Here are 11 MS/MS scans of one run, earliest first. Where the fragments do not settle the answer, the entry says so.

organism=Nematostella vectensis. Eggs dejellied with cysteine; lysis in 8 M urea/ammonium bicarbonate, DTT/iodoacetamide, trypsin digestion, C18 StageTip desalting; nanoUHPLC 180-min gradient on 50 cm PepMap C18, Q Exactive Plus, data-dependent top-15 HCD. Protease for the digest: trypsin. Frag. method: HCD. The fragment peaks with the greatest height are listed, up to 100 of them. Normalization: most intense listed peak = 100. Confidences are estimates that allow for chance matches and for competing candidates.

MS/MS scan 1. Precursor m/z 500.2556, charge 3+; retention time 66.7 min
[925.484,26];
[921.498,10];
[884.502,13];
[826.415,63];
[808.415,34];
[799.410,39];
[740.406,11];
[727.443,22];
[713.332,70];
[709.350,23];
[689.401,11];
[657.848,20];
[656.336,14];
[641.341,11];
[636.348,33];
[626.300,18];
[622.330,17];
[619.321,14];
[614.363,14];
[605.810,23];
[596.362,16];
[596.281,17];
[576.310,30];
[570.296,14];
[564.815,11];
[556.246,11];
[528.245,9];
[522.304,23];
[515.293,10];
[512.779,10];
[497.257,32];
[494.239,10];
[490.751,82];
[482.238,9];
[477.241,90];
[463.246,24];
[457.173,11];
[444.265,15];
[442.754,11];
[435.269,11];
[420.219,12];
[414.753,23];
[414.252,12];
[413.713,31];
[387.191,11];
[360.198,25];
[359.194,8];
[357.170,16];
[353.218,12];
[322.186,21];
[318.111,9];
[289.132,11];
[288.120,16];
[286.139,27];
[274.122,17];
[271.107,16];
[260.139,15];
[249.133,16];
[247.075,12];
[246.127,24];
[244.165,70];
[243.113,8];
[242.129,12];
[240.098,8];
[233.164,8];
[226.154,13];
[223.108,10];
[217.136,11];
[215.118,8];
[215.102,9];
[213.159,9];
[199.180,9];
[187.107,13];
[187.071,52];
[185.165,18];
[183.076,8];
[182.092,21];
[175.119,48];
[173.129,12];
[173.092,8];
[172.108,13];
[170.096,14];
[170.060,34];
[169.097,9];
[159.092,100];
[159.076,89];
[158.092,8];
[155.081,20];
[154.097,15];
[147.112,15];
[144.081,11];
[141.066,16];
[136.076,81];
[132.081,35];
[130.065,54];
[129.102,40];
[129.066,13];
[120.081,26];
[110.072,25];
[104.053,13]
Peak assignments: y(1) 175.119 | y(3) 360.198 | y(4) 497.257 | y(4)++ 249.133 | y(5) 626.300 | y(6) 713.332 | y(6)++ 357.170 | y(7) 826.415 | y(7)++ 413.713 | y(8) 925.484 | y(8)++ 463.246 | y(9)++ 512.779 | y(10)++ 570.296 | y(11)++ 605.810 | y(12)++ 656.336 | y(1)-NH3 158.092 | a(2) 260.139 | precursor-NH3+++ 494.239 | ADV internal 286.139 | TAD internal 288.120 | immonium H 110.072 | immonium W 159.092
Interpretation: WTADVVLSEHGQR at M+1
Certainty: confident
Backbone bonds with an ion: 11 of 12
Residues the ladder does not order: G11-Q12

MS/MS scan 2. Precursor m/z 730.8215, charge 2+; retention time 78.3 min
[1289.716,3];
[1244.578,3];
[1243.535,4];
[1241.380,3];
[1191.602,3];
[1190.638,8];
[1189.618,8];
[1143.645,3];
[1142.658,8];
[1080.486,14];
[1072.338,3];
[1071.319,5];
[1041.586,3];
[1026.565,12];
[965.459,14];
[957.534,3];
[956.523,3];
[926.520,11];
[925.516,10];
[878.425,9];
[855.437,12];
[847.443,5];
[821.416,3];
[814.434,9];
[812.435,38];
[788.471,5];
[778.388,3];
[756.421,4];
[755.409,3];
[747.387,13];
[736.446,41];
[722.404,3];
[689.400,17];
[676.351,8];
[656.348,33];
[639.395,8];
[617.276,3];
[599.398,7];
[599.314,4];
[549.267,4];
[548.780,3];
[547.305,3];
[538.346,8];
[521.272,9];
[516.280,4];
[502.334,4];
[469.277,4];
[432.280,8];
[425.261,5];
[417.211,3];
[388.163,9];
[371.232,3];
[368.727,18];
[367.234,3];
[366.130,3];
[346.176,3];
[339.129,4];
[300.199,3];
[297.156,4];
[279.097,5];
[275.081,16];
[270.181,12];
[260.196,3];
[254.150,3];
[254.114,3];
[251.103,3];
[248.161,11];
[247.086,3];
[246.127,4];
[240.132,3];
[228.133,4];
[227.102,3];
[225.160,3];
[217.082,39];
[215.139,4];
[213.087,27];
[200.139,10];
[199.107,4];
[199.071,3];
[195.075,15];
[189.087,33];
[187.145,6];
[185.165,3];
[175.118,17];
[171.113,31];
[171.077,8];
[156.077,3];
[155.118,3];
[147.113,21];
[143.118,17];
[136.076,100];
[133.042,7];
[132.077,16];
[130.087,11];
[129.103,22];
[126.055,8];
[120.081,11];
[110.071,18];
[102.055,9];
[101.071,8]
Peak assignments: y(1) 147.113 | y(2) 248.161 | y(4) 432.280 | y(5) 547.305 | y(6) 676.351 | y(7) 747.387 | y(8) 878.425 | y(9) 965.459 | y(10) 1080.486 | y(11) 1243.535 | b(2) 217.082 | y(1)-H2O 129.103 | y(1)-NH3 130.087 | b(2)-H2O 199.071 | a(2) 189.087 | YDS internal 366.130 | immonium E 102.055 | immonium Y 136.076
Interpretation: SEYDSMAEDALTK at M+1
Certainty: confident
Backbone bonds with an ion: 10 of 12
Residues the ladder does not order: S1-E2, A10-L11

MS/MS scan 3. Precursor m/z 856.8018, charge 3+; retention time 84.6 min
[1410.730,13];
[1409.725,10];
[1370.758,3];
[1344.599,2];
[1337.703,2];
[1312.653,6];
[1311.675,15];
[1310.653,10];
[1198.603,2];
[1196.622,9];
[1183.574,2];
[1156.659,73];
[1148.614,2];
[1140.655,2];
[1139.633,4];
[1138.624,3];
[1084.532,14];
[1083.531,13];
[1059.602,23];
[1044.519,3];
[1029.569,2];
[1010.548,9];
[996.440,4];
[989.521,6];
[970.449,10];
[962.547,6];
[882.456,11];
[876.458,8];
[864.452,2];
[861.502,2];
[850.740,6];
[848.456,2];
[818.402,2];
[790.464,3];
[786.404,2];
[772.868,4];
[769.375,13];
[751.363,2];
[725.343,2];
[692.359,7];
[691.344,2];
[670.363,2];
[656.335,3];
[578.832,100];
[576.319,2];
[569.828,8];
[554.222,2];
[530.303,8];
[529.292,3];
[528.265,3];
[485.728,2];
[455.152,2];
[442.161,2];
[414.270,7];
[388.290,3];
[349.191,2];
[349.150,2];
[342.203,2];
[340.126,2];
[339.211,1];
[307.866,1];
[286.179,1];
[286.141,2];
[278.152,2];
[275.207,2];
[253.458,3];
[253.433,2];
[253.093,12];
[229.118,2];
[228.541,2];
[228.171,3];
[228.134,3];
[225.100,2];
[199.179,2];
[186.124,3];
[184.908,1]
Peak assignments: y(2) 275.207 | y(3) 388.290 | y(7) 790.464 | y(8) 861.502 | y(9) 962.547 | y(10) 1059.602 | y(10)++ 530.303 | y(11) 1156.659 | y(11)++ 578.832 | b(2) 228.171 | b(5) 529.292 | b(6) 692.359 | b(8) 970.449 | b(8)++ 485.728 | b(9) 1083.531 | b(10) 1196.622 | b(11) 1310.653 | b(12) 1409.725 | y(11)-NH3 1139.633 | y(11)-H2O++ 569.828 | LN internal 228.134 | DI internal 229.118 | DIL internal 342.203 | YYD internal 442.161 | b(9) isotope 1084.532 | b(12) isotope 1410.730
Interpretation: VKETAYYDILNVPPTATATEIKK at M+3
Certainty: confident
Backbone bonds with an ion: 14 of 22
Residues the ladder does not order: V1-K2, E3-A5, Y7-D8, T17-E20

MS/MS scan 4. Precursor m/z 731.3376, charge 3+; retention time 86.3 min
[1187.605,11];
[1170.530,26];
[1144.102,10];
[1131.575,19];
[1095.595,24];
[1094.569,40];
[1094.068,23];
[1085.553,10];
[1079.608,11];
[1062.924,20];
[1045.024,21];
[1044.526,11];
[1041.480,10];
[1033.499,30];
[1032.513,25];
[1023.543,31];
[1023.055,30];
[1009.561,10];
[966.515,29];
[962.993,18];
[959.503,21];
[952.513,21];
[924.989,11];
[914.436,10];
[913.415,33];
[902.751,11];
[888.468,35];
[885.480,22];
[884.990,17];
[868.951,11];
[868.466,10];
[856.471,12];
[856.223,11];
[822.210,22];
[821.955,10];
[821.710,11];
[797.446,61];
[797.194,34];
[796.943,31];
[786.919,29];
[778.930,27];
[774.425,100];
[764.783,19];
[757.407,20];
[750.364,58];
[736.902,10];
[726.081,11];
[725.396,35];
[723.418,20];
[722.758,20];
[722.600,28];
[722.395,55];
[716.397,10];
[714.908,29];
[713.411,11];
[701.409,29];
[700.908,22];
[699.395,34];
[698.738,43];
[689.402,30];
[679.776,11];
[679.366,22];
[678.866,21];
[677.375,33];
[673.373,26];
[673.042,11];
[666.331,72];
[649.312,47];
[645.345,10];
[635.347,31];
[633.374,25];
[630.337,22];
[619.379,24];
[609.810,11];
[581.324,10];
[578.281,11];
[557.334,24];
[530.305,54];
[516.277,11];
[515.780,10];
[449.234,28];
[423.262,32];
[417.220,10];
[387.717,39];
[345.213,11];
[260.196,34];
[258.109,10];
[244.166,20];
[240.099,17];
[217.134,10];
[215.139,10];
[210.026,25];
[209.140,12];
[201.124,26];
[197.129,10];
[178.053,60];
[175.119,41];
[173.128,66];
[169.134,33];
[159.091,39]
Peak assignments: y(5) 449.234 | y(6) 578.281 | y(7) 649.312 | y(8) 750.364 | y(9) 913.415 | y(10) 1041.480 | y(11) 1170.530 | b(2) 201.124 | a(2) 173.128 | immonium W 159.091
Interpretation: TVWNYGNSVEQYTAEGGTSK at M+1
Certainty: fairly confident
Backbone bonds with an ion: 8 of 19
Residues the ladder does not order: T1-V2, W3-V9, G16-K20

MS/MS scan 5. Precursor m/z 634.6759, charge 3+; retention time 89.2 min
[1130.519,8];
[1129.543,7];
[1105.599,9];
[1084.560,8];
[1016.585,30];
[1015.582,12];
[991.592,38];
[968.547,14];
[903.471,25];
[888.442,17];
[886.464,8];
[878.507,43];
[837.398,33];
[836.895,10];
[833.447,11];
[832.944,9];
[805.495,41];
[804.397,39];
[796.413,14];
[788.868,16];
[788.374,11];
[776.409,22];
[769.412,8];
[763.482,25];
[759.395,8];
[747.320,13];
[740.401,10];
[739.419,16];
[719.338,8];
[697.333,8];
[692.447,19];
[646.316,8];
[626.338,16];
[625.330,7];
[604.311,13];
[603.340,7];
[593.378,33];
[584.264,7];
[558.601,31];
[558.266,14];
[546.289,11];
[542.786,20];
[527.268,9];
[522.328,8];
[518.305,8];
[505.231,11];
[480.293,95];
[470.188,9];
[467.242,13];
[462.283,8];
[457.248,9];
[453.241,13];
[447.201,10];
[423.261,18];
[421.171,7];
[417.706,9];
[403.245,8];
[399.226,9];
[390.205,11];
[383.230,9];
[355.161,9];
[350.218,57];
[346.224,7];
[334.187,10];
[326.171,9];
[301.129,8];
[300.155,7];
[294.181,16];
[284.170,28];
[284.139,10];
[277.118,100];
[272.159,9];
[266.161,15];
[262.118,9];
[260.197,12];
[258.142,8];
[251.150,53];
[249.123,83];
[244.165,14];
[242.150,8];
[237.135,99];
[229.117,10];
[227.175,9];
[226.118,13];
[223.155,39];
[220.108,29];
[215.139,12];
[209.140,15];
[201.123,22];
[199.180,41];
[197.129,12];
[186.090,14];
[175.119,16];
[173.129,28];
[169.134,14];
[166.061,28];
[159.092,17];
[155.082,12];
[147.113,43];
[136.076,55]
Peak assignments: y(1) 147.113 | y(2) 260.197 | y(3) 423.261 | y(4) 522.328 | y(7)++ 403.245 | y(8) 968.547 | y(9) 1105.599 | y(12)++ 776.409 | y(13)++ 832.944 | b(2) 237.135 | b(3) 350.218 | b(6) 796.413 | b(7)++ 467.242 | a(2) 209.140 | PSVV internal 383.230 | PWY internal 447.201 | PSVVY internal 546.289 | PWYH internal 584.264 | immonium Y 136.076 | immonium W 159.092 | y(13)++ isotope 833.447
Interpretation: VHLPWYHYPSVVYIK at M+1
Certainty: confident
Backbone bonds with an ion: 9 of 14
Residues the ladder does not order: V1-H2, P4-Y6, P9-V11

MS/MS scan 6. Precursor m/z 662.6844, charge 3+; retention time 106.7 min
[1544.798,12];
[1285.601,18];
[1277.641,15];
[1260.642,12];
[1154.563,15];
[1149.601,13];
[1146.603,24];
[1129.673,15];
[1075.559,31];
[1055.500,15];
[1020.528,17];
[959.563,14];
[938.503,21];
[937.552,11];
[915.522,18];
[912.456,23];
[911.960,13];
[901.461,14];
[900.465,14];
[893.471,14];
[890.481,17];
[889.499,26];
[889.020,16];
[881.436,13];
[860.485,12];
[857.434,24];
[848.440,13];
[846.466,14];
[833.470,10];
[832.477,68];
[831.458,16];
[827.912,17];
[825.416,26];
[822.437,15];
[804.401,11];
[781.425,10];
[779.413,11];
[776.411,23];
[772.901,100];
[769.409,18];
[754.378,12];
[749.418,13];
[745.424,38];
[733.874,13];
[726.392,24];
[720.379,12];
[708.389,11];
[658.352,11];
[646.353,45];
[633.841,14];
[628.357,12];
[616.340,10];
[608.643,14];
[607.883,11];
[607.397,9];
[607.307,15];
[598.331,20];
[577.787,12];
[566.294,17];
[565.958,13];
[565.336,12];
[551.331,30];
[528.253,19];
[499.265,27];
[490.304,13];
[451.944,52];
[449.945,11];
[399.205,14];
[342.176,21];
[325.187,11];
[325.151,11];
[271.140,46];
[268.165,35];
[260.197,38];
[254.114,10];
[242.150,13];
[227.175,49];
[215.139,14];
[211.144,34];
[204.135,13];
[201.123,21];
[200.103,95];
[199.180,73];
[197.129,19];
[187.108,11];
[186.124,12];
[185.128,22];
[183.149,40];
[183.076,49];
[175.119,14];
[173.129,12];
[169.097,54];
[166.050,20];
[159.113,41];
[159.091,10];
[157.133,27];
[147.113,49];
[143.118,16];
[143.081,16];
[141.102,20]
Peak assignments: y(1) 147.113 | y(2) 260.197 | y(4) 490.304 | y(7) 825.416 | y(8) 938.503 | y(9) 1075.559 | y(10) 1146.603 | y(11) 1277.641 | y(14) 1544.798 | y(14)++ 772.901 | y(15)++ 822.437 | y(17)++ 893.471 | b(2) 200.103 | b(3) 271.140 | b(4) 342.176 | b(2)-NH3 183.076 | b(3)-NH3 254.114 | b(4)-NH3 325.151 | AAV internal 242.150 | AVP internal 268.165 | PAVM internal 399.205
Interpretation: AQAAVPAVMAHLGYDVMLK at M+1
Certainty: confident
Backbone bonds with an ion: 12 of 18
Residues the ladder does not order: A1-Q2, P6-V8, G13-D15, V16-M17

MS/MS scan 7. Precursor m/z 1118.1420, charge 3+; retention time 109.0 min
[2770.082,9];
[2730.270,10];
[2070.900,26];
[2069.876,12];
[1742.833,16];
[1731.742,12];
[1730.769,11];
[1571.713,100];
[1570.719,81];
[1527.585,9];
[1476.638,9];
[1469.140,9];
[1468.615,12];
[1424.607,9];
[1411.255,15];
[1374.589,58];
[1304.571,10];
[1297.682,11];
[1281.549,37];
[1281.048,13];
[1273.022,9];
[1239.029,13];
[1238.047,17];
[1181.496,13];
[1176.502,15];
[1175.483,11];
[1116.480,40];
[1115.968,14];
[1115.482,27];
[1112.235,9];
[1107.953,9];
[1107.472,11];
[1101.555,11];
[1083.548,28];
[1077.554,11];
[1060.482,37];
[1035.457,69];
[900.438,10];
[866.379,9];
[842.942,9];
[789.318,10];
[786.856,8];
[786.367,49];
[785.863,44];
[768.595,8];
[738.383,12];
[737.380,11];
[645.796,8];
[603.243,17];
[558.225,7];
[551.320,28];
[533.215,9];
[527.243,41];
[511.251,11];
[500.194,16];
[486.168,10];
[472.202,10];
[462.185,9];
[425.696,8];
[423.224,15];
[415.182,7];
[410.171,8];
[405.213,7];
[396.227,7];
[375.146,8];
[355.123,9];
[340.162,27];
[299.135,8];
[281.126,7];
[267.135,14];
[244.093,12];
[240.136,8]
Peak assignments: y(3) 423.224 | y(4) 551.320 | y(6) 737.380 | y(7) 900.438 | y(8) 1060.482 | y(9) 1175.483 | y(13) 1570.719 | y(13)++ 785.863 | y(14) 1730.769 | y(17) 2070.900 | y(18)++ 1115.968 | y(19)++ 1181.496 | y(20)++ 1238.047 | y(21)++ 1281.549 | y(22)++ 1374.589 | y(24)++ 1468.615 | b(4) 415.182 | b(5) 472.202 | b(6) 603.243 | b(7) 789.318 | y(3)-H2O 405.213 | y(18)-NH3++ 1107.472 | y(21)-NH3++ 1273.022 | ADG internal 244.093 | GMW internal 375.146 | PGLQ internal 396.227 | PGLQD internal 511.251 | y(6) isotope 738.383 | y(13)++ isotope 786.367 | y(13) isotope 1571.713
Interpretation: VEADGMWSLMC(cam)PN(deam)QC(cam)PGLQDC(cam)YGEKFEK at M+2
Certainty: tentative
Alternative assignments: VEADGMWSLMC(cam)PNQC(cam)PGLQ(deam)DC(cam)YGEKFEK at M+2 (doubtful); VEADGMWSLMC(cam)PNQ(deam)C(cam)PGLQDC(cam)YGEKFEK at M+2 (doubtful); VEADGMWSLMC(cam)PNQC(cam)PGLQDC(cam)YGEKFEK at M+3 (doubtful)

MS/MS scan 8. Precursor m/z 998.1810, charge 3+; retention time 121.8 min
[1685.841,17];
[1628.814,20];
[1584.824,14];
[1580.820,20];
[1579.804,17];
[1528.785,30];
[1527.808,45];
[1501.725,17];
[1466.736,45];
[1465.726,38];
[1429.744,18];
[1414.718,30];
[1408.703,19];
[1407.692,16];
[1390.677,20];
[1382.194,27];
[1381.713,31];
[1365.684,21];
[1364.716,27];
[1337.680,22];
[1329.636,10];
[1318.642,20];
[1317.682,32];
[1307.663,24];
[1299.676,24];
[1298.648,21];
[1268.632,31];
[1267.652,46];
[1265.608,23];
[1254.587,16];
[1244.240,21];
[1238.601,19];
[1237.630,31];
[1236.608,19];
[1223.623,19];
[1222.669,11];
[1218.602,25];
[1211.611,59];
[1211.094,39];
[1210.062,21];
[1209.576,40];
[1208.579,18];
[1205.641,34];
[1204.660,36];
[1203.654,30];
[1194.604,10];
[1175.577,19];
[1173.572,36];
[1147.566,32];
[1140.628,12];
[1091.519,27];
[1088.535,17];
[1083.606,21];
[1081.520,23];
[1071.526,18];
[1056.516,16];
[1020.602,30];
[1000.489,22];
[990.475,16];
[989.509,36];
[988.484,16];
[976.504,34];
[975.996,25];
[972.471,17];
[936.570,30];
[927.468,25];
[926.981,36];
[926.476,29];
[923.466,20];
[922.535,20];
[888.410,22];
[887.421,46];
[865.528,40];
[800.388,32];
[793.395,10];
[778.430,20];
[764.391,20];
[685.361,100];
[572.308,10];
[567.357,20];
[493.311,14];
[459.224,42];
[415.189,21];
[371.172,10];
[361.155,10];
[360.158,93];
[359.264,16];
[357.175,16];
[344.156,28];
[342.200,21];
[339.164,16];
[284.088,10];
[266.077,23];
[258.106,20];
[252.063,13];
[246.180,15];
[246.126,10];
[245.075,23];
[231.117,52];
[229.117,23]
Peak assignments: y(2) 246.180 | y(3) 359.264 | y(5) 567.357 | y(8) 865.528 | y(9) 936.570 | y(14) 1527.808 | y(14)++ 764.391 | y(15) 1628.814 | y(21)++ 1175.577 | y(22)++ 1211.094 | y(23)++ 1267.652 | y(25)++ 1381.713 | b(2) 231.117 | b(3) 360.158 | b(4) 459.224 | b(5) 572.308 | b(9) 972.471 | b(11) 1265.608 | b(13) 1465.726 | b(25)-NH3++ 1365.684 | b(26)-H2O++ 1414.718 | EVL internal 342.200 | b(13) isotope 1466.736
Interpretation: MVEVLAEEAH(cam)VVTPMSEFAGQIHAIVK
Certainty: tentative
Alternative assignments: MVEVLAEEAHVVTPM(cam)SEFAGQIHAIVK (doubtful); MVEVLAEEAHVVTPMSE(cam)FAGQIHAIVK (doubtful)

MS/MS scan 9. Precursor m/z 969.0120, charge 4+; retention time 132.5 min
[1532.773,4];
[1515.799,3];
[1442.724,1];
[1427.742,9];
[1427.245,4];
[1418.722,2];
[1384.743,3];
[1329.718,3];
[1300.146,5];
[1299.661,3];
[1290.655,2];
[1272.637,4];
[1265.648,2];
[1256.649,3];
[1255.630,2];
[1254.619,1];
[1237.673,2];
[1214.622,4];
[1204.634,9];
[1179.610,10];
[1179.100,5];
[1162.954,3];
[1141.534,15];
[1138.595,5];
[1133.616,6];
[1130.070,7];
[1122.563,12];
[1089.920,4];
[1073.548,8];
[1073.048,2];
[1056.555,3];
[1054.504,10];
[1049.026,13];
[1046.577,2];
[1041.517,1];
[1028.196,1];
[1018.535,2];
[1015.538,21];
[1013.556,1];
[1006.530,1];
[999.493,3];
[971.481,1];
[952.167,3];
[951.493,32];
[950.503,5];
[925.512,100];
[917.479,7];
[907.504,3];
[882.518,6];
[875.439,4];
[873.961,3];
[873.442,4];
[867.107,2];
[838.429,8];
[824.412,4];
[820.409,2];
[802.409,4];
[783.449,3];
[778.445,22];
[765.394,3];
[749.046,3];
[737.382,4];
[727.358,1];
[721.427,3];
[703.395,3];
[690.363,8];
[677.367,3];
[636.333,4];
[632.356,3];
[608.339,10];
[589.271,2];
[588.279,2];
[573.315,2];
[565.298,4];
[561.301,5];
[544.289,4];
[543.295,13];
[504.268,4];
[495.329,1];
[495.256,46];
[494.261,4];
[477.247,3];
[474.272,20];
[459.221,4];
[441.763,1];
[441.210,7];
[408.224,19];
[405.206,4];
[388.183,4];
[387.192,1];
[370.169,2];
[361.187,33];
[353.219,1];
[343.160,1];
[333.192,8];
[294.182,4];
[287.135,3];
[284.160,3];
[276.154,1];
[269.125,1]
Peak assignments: y(2) 276.154 | y(4) 504.268 | y(5) 632.356 | y(6) 703.395 | y(9) 1046.577 | y(10) 1133.616 | y(11) 1204.634 | y(14) 1532.773 | y(16)++ 873.961 | y(17)++ 917.479 | y(19)++ 1015.538 | y(19)+++ 677.367 | y(20)++ 1073.048 | y(21)++ 1130.070 | y(22)++ 1179.610 | y(24)++ 1272.637 | y(27)++ 1427.245 | y(32)+++ 1138.595 | b(3) 287.135 | b(4) 388.183 | b(5) 459.221 | b(8) 820.409 | b(12)++ 608.339 | y(3)-H2O 387.192 | y(19)-H2O++ 1006.530 | y(27)-NH3++ 1418.722 | b(3)-H2O 269.125 | b(4)-H2O 370.169 | b(5)-H2O 441.210 | b(6)-H2O 588.279 | b(6)-NH3 589.271 | b(8)-H2O 802.409 | b(9)-H2O 873.442 | PVS internal 284.160 | EVN internal 343.160 | y(20)++ isotope 1073.548 | y(27)++ isotope 1427.742
Interpretation: ATNTAFTLAKPVIGEVNDPVSTIDNVASETLAKVEEK at M+1
Certainty: confident
Backbone bonds with an ion: 21 of 36
Residues the ladder does not order: A1-N3, F6-L8, A9-K10, P11-V12, G14-E15, P19-V20, T22-I23, D24-V26, E29-L31, V34-E35, E36-K37

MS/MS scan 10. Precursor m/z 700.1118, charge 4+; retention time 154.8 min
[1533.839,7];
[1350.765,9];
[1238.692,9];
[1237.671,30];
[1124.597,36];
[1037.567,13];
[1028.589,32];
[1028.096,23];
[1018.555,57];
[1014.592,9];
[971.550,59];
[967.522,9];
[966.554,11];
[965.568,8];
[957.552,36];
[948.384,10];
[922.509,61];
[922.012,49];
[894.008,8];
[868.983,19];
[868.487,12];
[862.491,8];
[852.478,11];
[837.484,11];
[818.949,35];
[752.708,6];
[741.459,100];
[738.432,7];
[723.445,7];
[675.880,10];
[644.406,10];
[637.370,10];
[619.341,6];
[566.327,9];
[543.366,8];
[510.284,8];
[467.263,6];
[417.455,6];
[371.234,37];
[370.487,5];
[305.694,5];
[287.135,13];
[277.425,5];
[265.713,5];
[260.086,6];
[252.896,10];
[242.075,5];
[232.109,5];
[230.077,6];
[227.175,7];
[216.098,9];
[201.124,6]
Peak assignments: y(5) 566.327 | y(6) 637.370 | y(8) 837.484 | y(10) 1037.567 | y(11) 1124.597 | y(12) 1237.671 | y(12)++ 619.341 | y(13) 1350.765 | y(13)++ 675.880 | y(16)++ 818.949 | y(17)++ 868.487 | b(3) 260.086 | b(11) 948.384 | y(10)-H2O++ 510.284 | b(3)-H2O 242.075 | AGS internal 216.098 | GDG internal 230.077 | SQA internal 287.135 | y(17)++ isotope 868.983
Interpretation: DGSSGDGVTTALVSQALLSAESIAGSFKK at M+1
Certainty: fairly confident
Backbone bonds with an ion: 11 of 28
Residues the ladder does not order: D1-S3, S4-A11, S14-A16, A20-E21, S22-I23, G25-K29

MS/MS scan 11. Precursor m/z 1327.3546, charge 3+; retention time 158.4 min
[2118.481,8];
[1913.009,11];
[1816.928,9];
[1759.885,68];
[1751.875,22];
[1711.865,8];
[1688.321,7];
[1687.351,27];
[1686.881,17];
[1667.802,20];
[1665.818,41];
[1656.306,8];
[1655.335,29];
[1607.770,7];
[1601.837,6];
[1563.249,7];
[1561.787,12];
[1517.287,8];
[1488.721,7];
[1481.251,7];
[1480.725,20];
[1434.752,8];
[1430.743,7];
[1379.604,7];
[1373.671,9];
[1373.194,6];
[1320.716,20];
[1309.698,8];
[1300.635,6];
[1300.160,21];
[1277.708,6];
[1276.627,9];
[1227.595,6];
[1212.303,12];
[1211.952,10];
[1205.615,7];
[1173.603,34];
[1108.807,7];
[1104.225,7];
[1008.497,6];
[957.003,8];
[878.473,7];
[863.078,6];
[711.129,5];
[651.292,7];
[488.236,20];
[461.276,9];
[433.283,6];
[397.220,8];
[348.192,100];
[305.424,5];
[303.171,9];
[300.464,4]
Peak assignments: y(4) 488.236 | y(5) 651.292 | y(16) 1913.009 | y(16)++ 957.003 | y(23)++ 1373.194 | y(26)++ 1561.787 | y(29)++ 1759.885 | b(3) 348.192 | b(4) 461.276 | a(4) 433.283 | PLW internal 397.220
Interpretation: YALLPLWYTLFFHASQDGTPIIRPLWVEYPEDK at M+1
Certainty: tentative
Alternative assignments: YALLPLWYTLFFHASQ(deam)DGTPIIRPLWVEYPEDK (doubtful)